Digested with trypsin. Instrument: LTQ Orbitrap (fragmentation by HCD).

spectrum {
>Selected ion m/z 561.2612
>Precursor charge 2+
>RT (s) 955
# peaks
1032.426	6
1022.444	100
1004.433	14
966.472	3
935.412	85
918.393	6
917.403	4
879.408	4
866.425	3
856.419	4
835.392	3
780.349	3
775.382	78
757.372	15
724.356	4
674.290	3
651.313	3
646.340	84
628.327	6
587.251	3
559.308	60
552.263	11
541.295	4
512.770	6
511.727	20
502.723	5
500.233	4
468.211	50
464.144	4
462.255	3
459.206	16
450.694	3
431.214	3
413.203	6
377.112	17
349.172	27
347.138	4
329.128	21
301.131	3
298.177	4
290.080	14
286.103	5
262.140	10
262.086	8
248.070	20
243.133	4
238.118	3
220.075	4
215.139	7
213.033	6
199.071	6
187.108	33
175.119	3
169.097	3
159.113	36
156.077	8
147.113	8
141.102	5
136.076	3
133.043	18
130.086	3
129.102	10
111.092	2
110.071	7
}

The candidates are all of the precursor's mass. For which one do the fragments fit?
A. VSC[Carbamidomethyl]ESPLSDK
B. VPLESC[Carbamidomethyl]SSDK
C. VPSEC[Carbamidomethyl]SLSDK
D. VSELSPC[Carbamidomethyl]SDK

A: VSC[Carbamidomethyl]ESPLSDK. b and y ions matched in the spectrum: 13 for A, 5 for B, 7 for C and 8 for D.

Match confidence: 99%
Labelled peaks:
m/z 1022.444: y(9)
m/z 935.412: y(8)
m/z 646.340: y(6)
m/z 775.382: y(7)
m/z 559.308: y(5)
m/z 468.211: y(8)^2
m/z 159.113: a(2)
m/z 187.108: b(2)
m/z 349.172: y(3)
m/z 329.128: b(3)-H2O
m/z 248.070: internal SC[Carbamidomethyl]
m/z 511.727: y(9)^2
m/z 133.043: imm(C(cam))
m/z 377.112: internal SC[Carbamidomethyl]E
m/z 459.206: y(8)-H2O^2
m/z 757.372: y(7)-H2O
m/z 290.080: internal C[Carbamidomethyl]E
m/z 1004.433: y(9)-H2O
m/z 129.102: y(1)-H2O
m/z 262.140: y(2)
m/z 147.113: y(1)
m/z 262.086: internal C[Carbamidomethyl]E-CO
m/z 918.393: y(8)-NH3
m/z 413.203: internal PLSD
m/z 628.327: y(6)-H2O
m/z 502.723: y(9)-H2O^2
m/z 298.177: internal SPL
m/z 464.144: internal SC[Carbamidomethyl]ES
m/z 541.295: y(5)-H2O
m/z 347.138: b(3)
m/z 917.403: y(8)-H2O
m/z 220.075: internal SC[Carbamidomethyl]-CO
m/z 462.255: y(4)
m/z 130.086: y(1)-NH3
m/z 169.097: b(2)-H2O